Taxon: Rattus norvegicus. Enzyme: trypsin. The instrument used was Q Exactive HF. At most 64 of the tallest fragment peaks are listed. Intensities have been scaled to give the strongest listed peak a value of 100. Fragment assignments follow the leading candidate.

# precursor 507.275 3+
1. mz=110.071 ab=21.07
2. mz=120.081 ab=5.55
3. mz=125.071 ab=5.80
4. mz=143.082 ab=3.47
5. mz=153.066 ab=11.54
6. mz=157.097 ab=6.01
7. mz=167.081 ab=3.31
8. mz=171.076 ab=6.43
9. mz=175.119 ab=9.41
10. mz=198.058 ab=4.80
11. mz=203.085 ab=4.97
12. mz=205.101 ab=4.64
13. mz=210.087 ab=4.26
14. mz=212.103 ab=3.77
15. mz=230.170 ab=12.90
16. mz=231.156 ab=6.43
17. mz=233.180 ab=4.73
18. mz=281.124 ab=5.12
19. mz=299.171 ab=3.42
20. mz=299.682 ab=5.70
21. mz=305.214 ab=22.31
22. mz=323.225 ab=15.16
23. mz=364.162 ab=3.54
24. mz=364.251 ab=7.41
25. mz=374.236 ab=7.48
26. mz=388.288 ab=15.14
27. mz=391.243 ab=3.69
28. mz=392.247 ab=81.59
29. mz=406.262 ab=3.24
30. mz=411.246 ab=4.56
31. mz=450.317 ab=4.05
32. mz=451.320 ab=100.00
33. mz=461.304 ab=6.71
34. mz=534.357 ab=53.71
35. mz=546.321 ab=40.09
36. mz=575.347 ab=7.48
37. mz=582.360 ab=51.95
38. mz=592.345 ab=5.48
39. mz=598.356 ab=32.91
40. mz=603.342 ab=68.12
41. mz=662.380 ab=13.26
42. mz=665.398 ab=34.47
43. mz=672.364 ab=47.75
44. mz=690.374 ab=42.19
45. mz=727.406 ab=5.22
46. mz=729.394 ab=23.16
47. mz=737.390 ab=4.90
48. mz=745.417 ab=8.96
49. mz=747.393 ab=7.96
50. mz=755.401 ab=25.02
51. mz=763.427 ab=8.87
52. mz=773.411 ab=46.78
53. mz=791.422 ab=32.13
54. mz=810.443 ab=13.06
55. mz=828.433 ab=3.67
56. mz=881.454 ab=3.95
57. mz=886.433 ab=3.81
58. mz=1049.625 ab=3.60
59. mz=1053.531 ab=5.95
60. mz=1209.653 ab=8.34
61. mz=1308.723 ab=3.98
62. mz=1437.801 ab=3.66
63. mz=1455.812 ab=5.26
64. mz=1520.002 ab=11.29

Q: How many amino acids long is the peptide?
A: 9 residues.

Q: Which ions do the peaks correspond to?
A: PGG internal (212.103), y2++ (299.682), intact tag (305.214), a1+ (364.251), b1+ (392.247), y1+ (451.320), a2+ (461.304), y2-CH4SO+ (534.357), b3+ (546.321), a4+ (575.347), y2+ (598.356), b4+ (603.342), a5+ (662.380), y3-CH4SO+ (665.398), b5-H2O+ (672.364), b5+ (690.374), y3+ (729.394), a6+ (763.427), b6-H2O+ (773.411), b6+ (791.422)

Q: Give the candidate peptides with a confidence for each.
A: (tmtpro)-SPGGSTMM(ox)K(tmtpro)
How sure: 0.85
Other contenders: (tmtpro)-SPGGSTM(ox)MK(tmtpro) [0.10]
Positional isomers that this scan does not fully resolve.

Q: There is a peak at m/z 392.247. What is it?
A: Ion b1+ is the peak at m/z 392.247: the first residue (S), charge 1+.

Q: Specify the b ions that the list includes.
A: b1, b3, b4, b5 and b6.

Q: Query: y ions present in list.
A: y1, y2 and y3.